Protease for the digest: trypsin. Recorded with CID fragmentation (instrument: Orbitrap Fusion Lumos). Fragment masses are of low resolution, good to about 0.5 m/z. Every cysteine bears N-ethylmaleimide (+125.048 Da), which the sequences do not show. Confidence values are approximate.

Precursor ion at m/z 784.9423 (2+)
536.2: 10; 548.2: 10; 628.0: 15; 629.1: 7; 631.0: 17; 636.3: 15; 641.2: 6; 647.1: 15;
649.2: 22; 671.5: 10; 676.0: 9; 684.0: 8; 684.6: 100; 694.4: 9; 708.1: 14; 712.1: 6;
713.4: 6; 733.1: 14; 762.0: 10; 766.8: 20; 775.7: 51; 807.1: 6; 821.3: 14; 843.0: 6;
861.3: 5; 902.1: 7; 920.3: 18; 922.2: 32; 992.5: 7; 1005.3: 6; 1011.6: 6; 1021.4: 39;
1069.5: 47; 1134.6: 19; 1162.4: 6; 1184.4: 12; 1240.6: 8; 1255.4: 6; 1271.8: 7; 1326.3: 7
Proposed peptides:
* LSPHLVTLNVQGYK, probability 99%
Modifications: none; Molecular formula: C72H117N19O20; Intensity explained: 51%; Bond coverage: 7 of 13; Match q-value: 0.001; Precursor neutral mass: 1567.870 Da; Peptide ends: one end was not made by the enzyme; Residues the ladder does not order: L1-S2, N9-K14
Peak identities:
| m/z | ion |
|---|---|
| 548.2 | b5 |
| 636.3 | y11++ |
| 647.1 | b6 |
| 684.6 | y12++ |
| 708.1 | y6 |
| 775.7 | parent-H2O++ |
| 821.3 | y7 |
| 861.3 | b8 |
| 922.2 | y8 |
| 1021.4 | y9 |
| 1134.6 | y10 |
| 1271.8 | y11 |